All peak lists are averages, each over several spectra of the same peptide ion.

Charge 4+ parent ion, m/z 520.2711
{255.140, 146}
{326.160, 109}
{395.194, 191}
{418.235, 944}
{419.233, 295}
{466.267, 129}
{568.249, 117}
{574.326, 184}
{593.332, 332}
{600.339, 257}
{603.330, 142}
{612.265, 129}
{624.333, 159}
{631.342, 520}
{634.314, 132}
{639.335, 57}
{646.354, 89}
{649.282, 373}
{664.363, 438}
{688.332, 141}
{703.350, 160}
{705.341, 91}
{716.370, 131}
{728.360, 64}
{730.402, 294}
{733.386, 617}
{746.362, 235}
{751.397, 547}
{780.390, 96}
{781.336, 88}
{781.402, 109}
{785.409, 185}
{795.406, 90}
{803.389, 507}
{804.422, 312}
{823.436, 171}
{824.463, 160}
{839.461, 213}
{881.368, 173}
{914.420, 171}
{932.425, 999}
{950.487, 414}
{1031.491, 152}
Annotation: {"y4": 418.235, "y6": 574.326, "y7": 631.342, "y8": 746.362, "y9": 803.389, "y10": 932.425, "y11": 1031.491, "b4": 395.194, "b6": 593.332, "b7": 664.363, "b8": 751.397, "b10": 950.487, "y8-H2O": 728.360, "y10-H2O": 914.420, "b7-H2O": 646.354, "b8-H2O": 733.386, "b9-H2O": 804.422, "y4 isotope": 419.233}
Candidate sequences: {"VASHVVASAQPVEGDGGVGSVR": "high, 99%"}
Mods: none
Calculated mass: 2077.0552 Da
Cleavages seen: 12 of 21
Residues the ladder does not order: V1-H4, A9-Q10, G17-V18, G19-R22

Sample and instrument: Origin (species): Zea mays. Peptides were fragmented with CID.